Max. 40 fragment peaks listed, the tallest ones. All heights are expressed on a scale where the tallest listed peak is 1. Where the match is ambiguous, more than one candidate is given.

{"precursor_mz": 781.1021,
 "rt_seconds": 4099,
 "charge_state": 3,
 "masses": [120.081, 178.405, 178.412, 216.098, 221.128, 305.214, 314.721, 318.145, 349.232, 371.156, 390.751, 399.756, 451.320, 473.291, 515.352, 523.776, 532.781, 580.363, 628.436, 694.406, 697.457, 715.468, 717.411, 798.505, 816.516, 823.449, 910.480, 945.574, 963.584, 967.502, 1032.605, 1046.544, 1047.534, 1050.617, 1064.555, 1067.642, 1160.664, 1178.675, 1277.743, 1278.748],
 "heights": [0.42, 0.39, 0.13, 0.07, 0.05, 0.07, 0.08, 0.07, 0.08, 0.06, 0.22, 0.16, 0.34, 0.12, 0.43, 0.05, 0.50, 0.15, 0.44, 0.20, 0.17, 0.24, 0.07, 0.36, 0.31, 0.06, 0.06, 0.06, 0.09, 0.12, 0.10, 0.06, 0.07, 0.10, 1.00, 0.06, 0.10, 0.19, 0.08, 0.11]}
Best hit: [TMTpro]-PLLSTFSQVPGSENEK[TMTpro] [99%]
Modified residues: a TMTpro tag on the N-terminus and a TMTpro tag on K16
Monoisotopic mass: 2340.2822 Da
Mass error: +1.0 ppm
Explained intensity: 81%
Bonds covered: 14 of 15
Source protein: THO complex subunit 1 (THOC1, Q96FV9)
Species: Homo sapiens
Order not fixed by the main ion series: P1-L2
Fragment ions:
F immonium 120.081
internal SQ 216.098
whole tag 305.214
internal PGSE 371.156
y1 451.320
b2 515.352
y7-H2O 2+ 523.776
y7 2+ 532.781
y2 580.363
b3 628.436
y3 694.406
b4-H2O 697.457
b4 715.468
b5-H2O 798.505
b5 816.516
y4 823.449
y5 910.480
b6-H2O 945.574
b6 963.584
y6 967.502
b7-H2O 1032.605
y7-H2O 1046.544
y7-NH3 1047.534
b7 1050.617
y7 1064.555
b8-H2O 1160.664
b8 1178.675
b9 1277.743
b9 isotope 1278.748

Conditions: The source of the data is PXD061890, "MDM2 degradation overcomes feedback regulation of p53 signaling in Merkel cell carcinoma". Organism of origin: Homo sapiens. The peptides result from digestion with trypsin. Spectra were recorded on Orbitrap Fusion Lumos using HCD fragmentation.